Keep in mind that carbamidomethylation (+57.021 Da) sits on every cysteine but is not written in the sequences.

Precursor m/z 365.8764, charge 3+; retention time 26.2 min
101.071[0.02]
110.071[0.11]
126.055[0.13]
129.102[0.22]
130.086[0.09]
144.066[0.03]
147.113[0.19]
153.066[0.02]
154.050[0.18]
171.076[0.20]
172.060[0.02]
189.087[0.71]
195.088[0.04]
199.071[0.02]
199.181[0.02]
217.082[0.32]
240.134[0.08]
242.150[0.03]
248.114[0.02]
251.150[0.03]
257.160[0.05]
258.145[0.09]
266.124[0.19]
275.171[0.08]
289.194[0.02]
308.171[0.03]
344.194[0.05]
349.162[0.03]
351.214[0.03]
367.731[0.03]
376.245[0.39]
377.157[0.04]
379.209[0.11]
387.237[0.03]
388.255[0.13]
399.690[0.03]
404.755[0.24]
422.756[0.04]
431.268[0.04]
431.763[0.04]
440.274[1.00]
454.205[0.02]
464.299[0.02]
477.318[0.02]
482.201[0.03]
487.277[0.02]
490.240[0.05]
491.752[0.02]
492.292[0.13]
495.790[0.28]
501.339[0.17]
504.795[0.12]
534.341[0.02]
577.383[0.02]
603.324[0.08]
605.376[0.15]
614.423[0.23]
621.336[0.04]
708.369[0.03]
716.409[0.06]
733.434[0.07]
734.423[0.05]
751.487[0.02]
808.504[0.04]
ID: SEAGHLLLQK - 99%
Modified residues: none
Mass error: -0.9 ppm
Matched intensity: 74%
Measured neutral mass: 1094.607 Da
Residues whose order the peaks leave open: none
Annotated peaks: 440.274: y8²⁺; 189.087: a2; 376.245: y6²⁺; 217.082: b2; 495.790: y9-H2O²⁺; 404.755: y7²⁺; 614.423: y5; 129.102: y1-H2O; 147.113: y1; 266.124: AGH internal; 501.339: y4; 388.255: y3; 504.795: y9²⁺; 379.209: AGHL internal; 110.071: imm. H; 258.145: y2-NH3; 130.086: y1-NH3; 275.171: y2; 257.160: y2-H2O; 195.088: GH internal; 431.763: y8-NH3²⁺; 808.504: y7; 242.150: LQ internal; 251.150: HL internal; 708.369: b7; 367.731: y6-NH3²⁺; 482.201: b5; 308.171: GHL internal; 454.205: a5; 751.487: y6; 101.071: imm. Q; 199.071: b2-H2O; 477.318: HLLL internal

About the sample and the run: Sample conditions: run type: standard. Tandem mass spectra were obtained by HCD. Material: synthetic peptides.